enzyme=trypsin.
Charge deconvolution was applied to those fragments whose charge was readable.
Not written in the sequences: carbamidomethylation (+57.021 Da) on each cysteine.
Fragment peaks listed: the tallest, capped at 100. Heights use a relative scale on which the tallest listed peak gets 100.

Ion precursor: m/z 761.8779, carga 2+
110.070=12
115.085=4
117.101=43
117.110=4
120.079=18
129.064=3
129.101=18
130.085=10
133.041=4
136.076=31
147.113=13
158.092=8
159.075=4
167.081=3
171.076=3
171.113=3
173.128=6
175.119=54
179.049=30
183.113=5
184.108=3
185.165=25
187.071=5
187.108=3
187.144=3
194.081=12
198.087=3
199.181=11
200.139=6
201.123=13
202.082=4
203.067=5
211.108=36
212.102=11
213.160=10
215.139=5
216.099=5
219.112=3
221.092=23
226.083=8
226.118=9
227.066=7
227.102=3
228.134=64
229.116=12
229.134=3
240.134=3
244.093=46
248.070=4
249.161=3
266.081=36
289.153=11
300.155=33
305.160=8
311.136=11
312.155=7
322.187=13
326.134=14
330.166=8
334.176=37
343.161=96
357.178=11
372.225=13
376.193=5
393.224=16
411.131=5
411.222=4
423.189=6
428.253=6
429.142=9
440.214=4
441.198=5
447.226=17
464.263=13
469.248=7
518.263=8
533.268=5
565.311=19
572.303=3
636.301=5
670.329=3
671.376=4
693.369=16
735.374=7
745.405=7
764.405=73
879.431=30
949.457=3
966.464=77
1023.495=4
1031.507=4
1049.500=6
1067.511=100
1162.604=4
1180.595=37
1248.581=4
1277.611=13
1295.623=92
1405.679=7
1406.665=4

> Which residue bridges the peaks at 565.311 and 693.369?
Gap: 128.058 | Match: glutamine (Q) | Residue mass: 128.059

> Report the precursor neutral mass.
Using (m/z − 1.00728) × 2, the mass is 1521.741 Da.

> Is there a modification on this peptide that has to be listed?
No.

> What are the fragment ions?
175.119: y1 +R
322.187: y2 +F
393.224: y3 +A
464.263: y4 +A
565.311: y5 +T
693.369: y6 +Q
764.405: y7 +A
879.431: y8 +D
966.464: y9 +S
1067.511: y10 +T
1180.595: y11 +L
1295.623: y12 +D
228.134: b2 +VQ
343.161: b3 +D
158.092: y1-NH3
305.160: y2-NH3
1049.500: y10-H2O
1277.611: y12-H2O
1405.679: y13-H2O
1406.665: y13-NH3
211.108: b2-NH3
326.134: b3-NH3
200.139: a2
159.075: internal DA-CO
187.071: internal DA
187.144: internal LT-CO
203.067: internal SD
215.139: internal LT
216.099: internal QD-CO
219.112: internal AF
244.093: internal QD
312.155: internal DLT-H2O
330.166: internal DLT
357.178: internal QDL
120.079: Imm-F

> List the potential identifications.
VQDLTSDAQTAAFR (99%)